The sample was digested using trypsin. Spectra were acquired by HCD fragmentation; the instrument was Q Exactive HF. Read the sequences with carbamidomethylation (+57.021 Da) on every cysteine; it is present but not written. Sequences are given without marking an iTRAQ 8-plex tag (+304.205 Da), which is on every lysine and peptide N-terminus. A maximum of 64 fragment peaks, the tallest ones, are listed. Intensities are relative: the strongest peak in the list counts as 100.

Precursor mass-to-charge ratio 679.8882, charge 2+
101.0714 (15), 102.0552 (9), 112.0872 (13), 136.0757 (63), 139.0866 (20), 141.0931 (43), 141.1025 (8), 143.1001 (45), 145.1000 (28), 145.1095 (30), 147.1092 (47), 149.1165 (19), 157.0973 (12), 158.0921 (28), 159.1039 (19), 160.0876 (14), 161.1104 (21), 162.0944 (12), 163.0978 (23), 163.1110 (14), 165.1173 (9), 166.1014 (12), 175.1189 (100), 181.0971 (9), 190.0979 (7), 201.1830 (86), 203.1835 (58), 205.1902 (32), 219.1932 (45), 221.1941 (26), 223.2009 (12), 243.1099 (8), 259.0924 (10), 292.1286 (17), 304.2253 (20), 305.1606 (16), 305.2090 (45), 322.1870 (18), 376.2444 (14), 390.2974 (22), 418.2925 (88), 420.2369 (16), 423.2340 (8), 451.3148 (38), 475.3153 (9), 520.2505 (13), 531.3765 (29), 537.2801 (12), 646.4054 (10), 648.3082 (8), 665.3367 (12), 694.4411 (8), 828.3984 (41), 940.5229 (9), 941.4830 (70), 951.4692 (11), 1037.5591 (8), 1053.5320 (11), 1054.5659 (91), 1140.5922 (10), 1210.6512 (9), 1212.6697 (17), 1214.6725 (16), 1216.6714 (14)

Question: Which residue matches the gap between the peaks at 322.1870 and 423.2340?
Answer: The difference is 101.0470, which corresponds to threonine (T), residue mass 101.0477.

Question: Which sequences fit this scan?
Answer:
  ILYQNTFR 0.99

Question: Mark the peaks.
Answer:
- 101.0714: immonium Q
- 112.0872: immonium R-17
- 136.0757: immonium Y
- 158.0921: y1-17
- 175.1189: y1
- 305.1606: y2-17
- 322.1870: y2
- 390.2974: a1
- 418.2925: b1
- 423.2340: y3
- 520.2505: y4-17
- 531.3765: b2
- 537.2801: y4
- 648.3082: y5-17
- 665.3367: y5
- 694.4411: b3
- 828.3984: y6
- 941.4830: y7

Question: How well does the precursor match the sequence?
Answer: The error is -3.1 ppm relative to the theoretical m/z of 679.8903.

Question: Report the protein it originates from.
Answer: Putative restriction endonuclease domain-containing protein (MAE_18230, B0JWG5), residues 120 to 127; the same sequence is also encoded elsewhere (other genes: 3).

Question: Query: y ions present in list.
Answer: y1, y2, y3, y4, y5, y6 and y7.

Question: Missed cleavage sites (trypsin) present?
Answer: No, none.